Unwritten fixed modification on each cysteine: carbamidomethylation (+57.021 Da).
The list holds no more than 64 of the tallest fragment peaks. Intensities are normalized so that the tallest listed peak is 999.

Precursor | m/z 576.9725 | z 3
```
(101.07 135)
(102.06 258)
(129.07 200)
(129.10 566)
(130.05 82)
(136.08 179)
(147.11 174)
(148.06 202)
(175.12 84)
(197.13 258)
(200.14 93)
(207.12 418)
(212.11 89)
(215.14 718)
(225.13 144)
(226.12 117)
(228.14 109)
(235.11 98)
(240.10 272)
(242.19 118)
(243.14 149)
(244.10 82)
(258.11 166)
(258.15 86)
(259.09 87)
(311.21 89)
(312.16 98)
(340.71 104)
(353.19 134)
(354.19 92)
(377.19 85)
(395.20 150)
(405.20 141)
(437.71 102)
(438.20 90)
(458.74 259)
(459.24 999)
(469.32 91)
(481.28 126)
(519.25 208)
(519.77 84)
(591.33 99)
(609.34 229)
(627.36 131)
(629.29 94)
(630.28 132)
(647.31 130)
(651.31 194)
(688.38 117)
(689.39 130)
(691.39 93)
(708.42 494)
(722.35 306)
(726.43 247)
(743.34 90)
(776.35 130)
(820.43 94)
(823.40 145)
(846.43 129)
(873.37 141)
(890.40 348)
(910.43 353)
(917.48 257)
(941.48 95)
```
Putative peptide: EQLKQVINEQNKEE (99%)
Elemental formula: C72H121N21O28
Monoisotopic mass: 1727.8690 Da
Precursor error: +15.4 ppm
Explained intensity: 33%
Measured neutral mass: 1727.896 Da
Peaks accounted for: 101.07 is immonium Q; 102.06 is a1+; 130.05 is y1-H2O+; 148.06 is y1+; 240.10 is b2-H2O+; 258.11 is b2+; 259.09 is y2-H2O+; 353.19 is b3-H2O+; 405.20 is y3+; 469.32 is int LKQV; 481.28 is b4-H2O+; 519.25 is y4+; 609.34 is b5-H2O+; 627.36 is b5+; 629.29 is y5-H2O+; 630.28 is y5-NH3+; 647.31 is y5+; 708.42 is b6-H2O+; 726.43 is b6+; 776.35 is y6+; 873.37 is y7-NH3+; 890.40 is y7+

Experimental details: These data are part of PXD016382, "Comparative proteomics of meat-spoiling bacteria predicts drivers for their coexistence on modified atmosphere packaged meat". Five meat-spoiling bacteria (Brochothrix thermosphacta and four lactic acid bacteria of the genera Carnobacterium and Leuconostoc) were grown in a meat simulation medium under constant aeration with air, 100% N2, 30% CO2/70% O2 or 30% CO2/70% N2. The study asks how oxygen and carbon dioxide reshape each species' proteome, using label-free quantitative proteomics of exponential-phase cells from triplicate cultures. Experimental condition: material: bacterial cells; medium: meat simulation medium; time: exponential growth phase. Enzyme: trypsin. Acquisition: HCD on Q Exactive HF-X.